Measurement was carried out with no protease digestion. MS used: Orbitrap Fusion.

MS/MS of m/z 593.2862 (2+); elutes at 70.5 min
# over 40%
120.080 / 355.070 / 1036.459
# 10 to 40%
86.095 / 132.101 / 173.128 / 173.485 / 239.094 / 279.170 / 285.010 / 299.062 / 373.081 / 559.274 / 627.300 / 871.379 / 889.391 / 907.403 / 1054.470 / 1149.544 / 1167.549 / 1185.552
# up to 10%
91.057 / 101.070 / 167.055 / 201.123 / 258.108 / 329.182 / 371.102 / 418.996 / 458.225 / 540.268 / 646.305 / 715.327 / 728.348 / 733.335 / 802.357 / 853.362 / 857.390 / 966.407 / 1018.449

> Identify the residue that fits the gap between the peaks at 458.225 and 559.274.
Observed difference: 101.049. Matching residue: threonine (T). Residue mass: 101.048.

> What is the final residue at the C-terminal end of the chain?
L/I, that is, leucine or isoleucine.

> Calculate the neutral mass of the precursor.
Using (m/z − 1.00728) × 2, the mass is 1184.558 Da.

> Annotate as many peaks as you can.
immonium L/I 86.095, immonium Q 101.070, immonium F 120.080, y1+ 132.101, a2+ 173.128, b2+ 201.123, int QE 258.108, y2+ 279.170, b3+ 329.182, b4+ 458.225, y5+ 540.268, b5+ 559.274, y6+ 627.300, b6+ 646.305, b7-H2O+ 715.327, y7+ 728.348, b7+ 733.335, b8-H2O+ 802.357, y8+ 857.390, b9-H2O+ 889.391, b9+ 907.403, b10-H2O+ 1036.459, b10+ 1054.470

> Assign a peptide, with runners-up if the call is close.
SLQETSSSSFL
Probability: 99%
Lower-ranked matches: nothing close